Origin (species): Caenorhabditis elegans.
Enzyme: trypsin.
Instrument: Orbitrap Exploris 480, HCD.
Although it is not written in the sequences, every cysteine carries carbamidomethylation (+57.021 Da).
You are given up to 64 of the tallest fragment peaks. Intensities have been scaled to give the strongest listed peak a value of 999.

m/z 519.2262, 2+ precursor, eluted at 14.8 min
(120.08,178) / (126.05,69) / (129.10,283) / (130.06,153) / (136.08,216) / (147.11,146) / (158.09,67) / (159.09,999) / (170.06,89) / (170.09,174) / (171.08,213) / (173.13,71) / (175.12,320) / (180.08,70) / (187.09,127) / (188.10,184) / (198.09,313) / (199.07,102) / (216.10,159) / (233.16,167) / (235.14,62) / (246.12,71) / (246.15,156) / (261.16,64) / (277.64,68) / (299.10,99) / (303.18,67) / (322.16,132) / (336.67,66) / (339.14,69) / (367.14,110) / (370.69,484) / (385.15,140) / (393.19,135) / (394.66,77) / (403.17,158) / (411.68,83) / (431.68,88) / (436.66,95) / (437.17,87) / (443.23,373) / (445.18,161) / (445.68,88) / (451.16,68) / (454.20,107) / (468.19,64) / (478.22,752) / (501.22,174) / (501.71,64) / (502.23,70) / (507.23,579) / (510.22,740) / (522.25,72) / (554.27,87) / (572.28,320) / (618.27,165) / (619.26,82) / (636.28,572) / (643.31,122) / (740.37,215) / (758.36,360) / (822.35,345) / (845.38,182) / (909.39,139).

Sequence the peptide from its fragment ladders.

The precursor m/z of 519.2262 at charge 2+ translates to a neutral mass of 1036.438 Da.

y series | from C-terminus | start H2O + H+ (19.018):
y1 175.12: +156.10 = R
y2 246.15: +71.03 = A
y3 393.19: +147.04 = M(+15.99)
y4 507.23: +114.04 = N
y5 636.28: +129.05 = E
y6 822.35: +186.07 = W
y7 909.39: +87.04 = S
Delta (MH+ - last y): 128.06 = Q

Assigned peptide QSWENM[Oxidation]AR, theoretical mass 1036.440 Da.

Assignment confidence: near certain, 99%
Peaks accounted for: 175.12 y1 | 246.15 y2 | 393.19 y3 | 507.23 y4 | 636.28 y5 | 822.35 y6 | 411.68 y6++ | 909.39 y7 | 216.10 b2 | 158.09 y1-NH3 | 443.23 y4-CH4SO | 572.28 y5-CH4SO | 618.27 y5-H2O | 619.26 y5-NH3 | 758.36 y6-CH4SO | 403.17 y6-NH3++ | 845.38 y7-CH4SO | 198.09 b2-H2O | 199.07 b2-NH3 | 385.15 b3-NH3 | 188.10 a2 | 510.22 prec-H2O++ | 159.09 immonium W